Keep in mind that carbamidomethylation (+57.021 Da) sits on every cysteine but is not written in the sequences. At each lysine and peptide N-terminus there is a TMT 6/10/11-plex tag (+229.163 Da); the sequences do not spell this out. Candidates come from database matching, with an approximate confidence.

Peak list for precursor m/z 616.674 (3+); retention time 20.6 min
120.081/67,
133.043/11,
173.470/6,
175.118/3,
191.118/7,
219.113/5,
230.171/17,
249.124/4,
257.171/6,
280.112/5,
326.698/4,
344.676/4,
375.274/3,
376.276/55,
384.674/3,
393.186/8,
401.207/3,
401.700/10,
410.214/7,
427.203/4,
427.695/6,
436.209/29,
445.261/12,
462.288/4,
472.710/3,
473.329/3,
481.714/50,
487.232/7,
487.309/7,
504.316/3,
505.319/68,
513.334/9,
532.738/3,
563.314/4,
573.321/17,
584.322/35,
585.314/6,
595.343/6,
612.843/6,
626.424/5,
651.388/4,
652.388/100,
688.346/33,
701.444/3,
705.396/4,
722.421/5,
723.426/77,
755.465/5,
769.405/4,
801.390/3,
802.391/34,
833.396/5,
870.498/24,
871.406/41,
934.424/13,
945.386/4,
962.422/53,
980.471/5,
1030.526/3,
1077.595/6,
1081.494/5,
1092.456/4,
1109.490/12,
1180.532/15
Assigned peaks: 120.08 (immonium F), 230.17 (tag ion), 257.17 (y2^2), 376.28 (y1), 513.33 (y2), 595.34 (precursor-64^3), 626.42 (y3), 755.47 (y4), 769.41 (b5-64), 833.40 (b5), 980.47 (b6)
Candidate peptides:
- AM[Oxidation]QQEFIELHK (prob. 0.98)
Formula: C77[13C]8H136N18[15N]2O23S
Calculated monoisotopic mass: 1847.0017 Da
Cleavages seen: 6 of 10
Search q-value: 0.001
Protein: Intraflagellar transport protein 81 (IFT81, Q68RJ5)
Neutral mass: 1847.000 Da

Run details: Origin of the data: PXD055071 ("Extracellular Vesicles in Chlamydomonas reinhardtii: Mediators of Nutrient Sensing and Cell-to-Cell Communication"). Organism of origin: Chlamydomonas reinhardtii. Recorded for this sample: material: extracellular vesicles from culture medium. Protease for the digest: trypsin. Instrument: Orbitrap Fusion (fragmentation by HCD).